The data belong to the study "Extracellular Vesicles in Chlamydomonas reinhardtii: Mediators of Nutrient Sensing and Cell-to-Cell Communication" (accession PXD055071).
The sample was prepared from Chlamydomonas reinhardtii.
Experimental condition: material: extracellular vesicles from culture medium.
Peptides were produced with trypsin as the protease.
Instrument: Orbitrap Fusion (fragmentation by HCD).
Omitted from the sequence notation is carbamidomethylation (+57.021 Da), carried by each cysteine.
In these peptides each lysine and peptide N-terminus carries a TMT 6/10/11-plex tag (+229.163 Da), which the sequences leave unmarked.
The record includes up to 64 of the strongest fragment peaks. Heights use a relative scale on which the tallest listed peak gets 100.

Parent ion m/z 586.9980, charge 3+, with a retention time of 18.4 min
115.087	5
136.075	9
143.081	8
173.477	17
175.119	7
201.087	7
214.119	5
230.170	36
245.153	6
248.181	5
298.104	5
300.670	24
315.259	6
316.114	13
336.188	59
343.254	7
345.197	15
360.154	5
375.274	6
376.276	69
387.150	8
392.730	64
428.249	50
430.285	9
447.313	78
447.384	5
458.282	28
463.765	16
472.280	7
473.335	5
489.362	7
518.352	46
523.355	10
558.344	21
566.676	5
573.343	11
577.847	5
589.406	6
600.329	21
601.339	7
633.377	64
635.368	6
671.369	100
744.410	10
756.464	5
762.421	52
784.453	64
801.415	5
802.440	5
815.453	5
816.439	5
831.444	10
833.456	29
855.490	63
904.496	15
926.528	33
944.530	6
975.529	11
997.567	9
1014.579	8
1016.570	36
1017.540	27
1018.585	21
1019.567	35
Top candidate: QNQALAAAEDAAK
Match confidence: confident, 99%
Modifications: only the fixed ones | Mass error: +2.5 ppm | Share of listed intensity explained: 58% | Bond coverage: 10 of 12 | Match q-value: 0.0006 | Order taken from the database: Q1-Q3
Fragment assignments:
y1 +K: 376.276
y2 +A: 447.313
y3 +A: 518.352
y4 +D: 633.377
y5 +E: 762.421
y6 +A: 833.456
y7 +A: 904.496
y8 +A: 975.529
b3 +QNQ: 600.329
b4 +A: 671.369
b5 +L: 784.453
b6 +A: 855.490
b7 +A: 926.528
b8 +A: 997.567
y2-NH3: 430.285
y5-H2O: 744.410
y6-H2O: 815.453
y6-NH3: 816.439
a5: 756.464
internal-AA-CO: 115.087
internal-AA: 143.081
internal-AE: 201.087
internal-AAA: 214.119
internal-AED-H2O: 298.104
internal-AED: 316.114
internal-AAED: 387.150
cleaved tag: 230.170